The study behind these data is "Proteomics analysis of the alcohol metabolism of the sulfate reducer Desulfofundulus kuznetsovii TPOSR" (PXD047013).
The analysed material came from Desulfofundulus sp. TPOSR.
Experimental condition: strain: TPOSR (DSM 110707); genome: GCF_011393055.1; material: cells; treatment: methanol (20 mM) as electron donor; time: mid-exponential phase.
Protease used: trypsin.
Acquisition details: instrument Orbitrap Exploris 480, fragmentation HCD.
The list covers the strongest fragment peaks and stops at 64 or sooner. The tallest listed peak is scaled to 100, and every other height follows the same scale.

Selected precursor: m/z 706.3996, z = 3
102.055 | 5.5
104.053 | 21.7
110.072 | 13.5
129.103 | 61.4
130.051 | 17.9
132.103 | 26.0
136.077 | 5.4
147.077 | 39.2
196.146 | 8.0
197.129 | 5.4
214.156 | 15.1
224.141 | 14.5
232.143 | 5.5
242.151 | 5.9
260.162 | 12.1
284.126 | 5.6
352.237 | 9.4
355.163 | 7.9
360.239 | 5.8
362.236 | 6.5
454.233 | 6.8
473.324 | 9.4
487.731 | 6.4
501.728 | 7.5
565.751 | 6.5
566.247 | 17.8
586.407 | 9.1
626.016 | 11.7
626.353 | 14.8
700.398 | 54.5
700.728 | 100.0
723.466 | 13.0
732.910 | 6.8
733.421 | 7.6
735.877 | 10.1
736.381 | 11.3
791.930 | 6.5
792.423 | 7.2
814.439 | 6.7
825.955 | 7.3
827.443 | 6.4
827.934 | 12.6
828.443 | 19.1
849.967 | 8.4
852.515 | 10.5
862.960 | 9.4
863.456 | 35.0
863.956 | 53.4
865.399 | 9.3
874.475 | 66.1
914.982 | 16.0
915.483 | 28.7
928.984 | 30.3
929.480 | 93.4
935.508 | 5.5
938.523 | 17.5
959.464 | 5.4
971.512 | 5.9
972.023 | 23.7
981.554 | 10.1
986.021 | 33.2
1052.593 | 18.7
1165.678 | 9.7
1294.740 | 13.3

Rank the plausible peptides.
QLKPADAVEIAEEHLLKGR (confident)

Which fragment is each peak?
{"p-NH3^3": 700.728, "y(16)^2": 874.475, "p-H2O^3": 700.398, "y(9)": 1052.593, "y(17)^2": 938.523, "a(2)": 214.156, "y(17)^3 isotope": 626.353, "b(2)-H2O": 224.141, "Imm-H": 110.072, "y(6)": 723.466, "y(17)^3": 626.016, "y(7)": 852.515, "y(8)": 981.554, "y(10)": 1165.678, "b(3)-H2O": 352.237, "y(4)": 473.324, "y(5)": 586.407, "int. PADA": 355.163, "y(15)^2": 825.955, "y(13)^2": 732.910, "int. PADAV": 454.233, "y(6)^2": 362.236, "b(2)": 242.151, "y(3)": 360.239, "int. PAD": 284.126, "y(2)": 232.143, "Imm-E": 102.055}